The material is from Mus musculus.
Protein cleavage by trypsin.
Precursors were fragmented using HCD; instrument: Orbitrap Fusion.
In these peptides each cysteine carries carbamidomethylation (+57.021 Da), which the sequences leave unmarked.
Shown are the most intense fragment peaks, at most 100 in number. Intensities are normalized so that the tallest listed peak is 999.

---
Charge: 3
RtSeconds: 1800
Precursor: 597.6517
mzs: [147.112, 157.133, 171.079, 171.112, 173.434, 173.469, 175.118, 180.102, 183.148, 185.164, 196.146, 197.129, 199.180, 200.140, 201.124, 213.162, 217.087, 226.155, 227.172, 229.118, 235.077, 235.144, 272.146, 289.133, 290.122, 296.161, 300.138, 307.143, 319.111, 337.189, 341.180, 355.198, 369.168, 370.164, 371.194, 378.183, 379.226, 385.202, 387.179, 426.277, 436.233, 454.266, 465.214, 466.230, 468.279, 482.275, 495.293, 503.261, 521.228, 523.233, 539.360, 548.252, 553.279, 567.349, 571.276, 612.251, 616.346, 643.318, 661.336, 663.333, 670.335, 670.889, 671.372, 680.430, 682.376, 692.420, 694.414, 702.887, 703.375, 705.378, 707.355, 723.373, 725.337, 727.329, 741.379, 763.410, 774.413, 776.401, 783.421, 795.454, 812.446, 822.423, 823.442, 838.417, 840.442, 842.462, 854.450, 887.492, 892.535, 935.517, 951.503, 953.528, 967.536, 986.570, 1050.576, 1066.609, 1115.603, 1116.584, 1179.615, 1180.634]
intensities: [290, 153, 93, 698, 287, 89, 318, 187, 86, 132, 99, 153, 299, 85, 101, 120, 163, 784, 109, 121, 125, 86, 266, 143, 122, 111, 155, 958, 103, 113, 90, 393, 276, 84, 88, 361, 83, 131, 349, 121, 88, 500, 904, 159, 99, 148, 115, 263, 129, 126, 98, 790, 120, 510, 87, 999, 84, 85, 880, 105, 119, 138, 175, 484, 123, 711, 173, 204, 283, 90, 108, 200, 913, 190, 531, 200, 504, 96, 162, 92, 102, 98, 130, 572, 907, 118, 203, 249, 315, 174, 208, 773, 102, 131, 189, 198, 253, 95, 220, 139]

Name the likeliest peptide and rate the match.
VATDPKEVLLLM(+15.99)SACK
ID confidence: high
Competing matches: none close

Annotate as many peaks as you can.
y1 147.112, b2 171.112, y2-H2O 289.133, y2-NH3 290.122, y2 307.143, int PKE-H2O 337.189, int DPK 341.180, int PKE 355.198, b7(2+) 371.194, y3 378.183, int PKEV 454.266, y4 465.214, b5-H2O 466.230, y5-CH4SO 548.252, int PKEVL 567.349, y5 612.251, y6-CH4SO 661.336, y12-CH4SO(2+) 670.889, y12(2+) 702.887, b7-H2O 723.373, y6 725.337, b7 741.379, y7 838.417, b8 840.442, b9-H2O 935.517, y8 951.503, b9 953.528, y9-CH4SO 986.570, y9 1050.576, b10 1066.609, y10 1179.615

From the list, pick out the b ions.
b2, b7, b8, b9 and b10.

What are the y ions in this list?
y1, y2, y3, y4, y5, y6, y7, y8, y9, y10 and y12.